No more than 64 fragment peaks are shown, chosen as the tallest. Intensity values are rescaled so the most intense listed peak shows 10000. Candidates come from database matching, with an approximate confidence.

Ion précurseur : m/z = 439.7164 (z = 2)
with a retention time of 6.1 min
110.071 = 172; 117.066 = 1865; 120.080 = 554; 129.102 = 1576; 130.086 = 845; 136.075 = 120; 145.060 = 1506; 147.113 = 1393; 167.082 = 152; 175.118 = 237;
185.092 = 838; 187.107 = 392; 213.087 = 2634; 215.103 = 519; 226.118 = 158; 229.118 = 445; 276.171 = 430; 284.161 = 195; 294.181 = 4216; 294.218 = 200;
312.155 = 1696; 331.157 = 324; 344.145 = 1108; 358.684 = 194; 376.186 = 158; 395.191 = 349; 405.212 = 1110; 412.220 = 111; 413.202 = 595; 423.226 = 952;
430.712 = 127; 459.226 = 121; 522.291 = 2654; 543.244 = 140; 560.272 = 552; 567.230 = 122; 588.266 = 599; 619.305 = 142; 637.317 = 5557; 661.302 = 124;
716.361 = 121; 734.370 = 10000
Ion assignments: y1 +K 147.113, y2 +F 294.181, y3 +E 423.226, y4 +V 522.291, y5 +D 637.317, y6 +P 734.370, b2 +GS 145.060, y1-H2O 129.102, y1-NH3 130.086, y2-H2O 276.171, y3-H2O 405.212, y5-H2O 619.305, y6-H2O 716.361, y6-H2O++ 358.684, a2 117.066, prec-H2O++ 430.712, int SP-H2O 167.082, int SP 185.092, int DV-CO 187.107, int PD 213.087, int DV 215.103, int VE 229.118, int PDV 312.155, int DVE 344.145, int VEF 376.186, int PDVEF 588.266, imm. F 120.080
Potential peptides:
* GSPDVEFK, probability 99%
Theoretical neutral mass: 877.4181 Da; Error: +0.1 ppm; Bonds covered: 6 of 7; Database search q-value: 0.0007; Neutral mass: 877.418 Da

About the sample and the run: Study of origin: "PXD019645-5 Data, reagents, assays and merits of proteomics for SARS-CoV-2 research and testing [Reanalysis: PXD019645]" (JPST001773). Proteolytic enzyme: trypsin. Which instrument? Orbitrap Fusion Lumos.